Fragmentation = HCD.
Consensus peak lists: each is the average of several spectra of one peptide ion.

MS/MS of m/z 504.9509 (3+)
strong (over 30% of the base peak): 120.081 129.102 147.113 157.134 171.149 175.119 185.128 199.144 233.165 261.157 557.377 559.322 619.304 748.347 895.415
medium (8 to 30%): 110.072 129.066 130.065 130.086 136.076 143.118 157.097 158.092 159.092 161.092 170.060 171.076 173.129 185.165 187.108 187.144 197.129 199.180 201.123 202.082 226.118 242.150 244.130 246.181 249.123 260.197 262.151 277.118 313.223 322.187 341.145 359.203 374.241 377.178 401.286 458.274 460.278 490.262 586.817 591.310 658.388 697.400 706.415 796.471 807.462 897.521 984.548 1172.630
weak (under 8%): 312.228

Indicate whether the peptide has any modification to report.
No.

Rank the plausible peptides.
LAGVSTSTVSHVINK (very high)

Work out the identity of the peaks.
110.072 is imm. H; 129.102 is y1-H2O; 130.086 is y1-NH3; 147.113 is y1; 157.134 is a2; 185.128 is b2; 242.150 is b3; 244.130 is y2-NH3; 261.157 is y2; 374.241 is y3; 586.817 is y11++; 697.400 is y6; 796.471 is y7; 897.521 is y8; 984.548 is y9; 1172.630 is y11

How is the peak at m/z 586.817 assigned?
At m/z 586.817 the ion is y11++, which denotes the last 11 residues (STSTVSHVINK), charge 2+.

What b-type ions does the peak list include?
b2 and b3.

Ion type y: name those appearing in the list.
y1, y2, y3, y6, y7, y8, y9 and y11.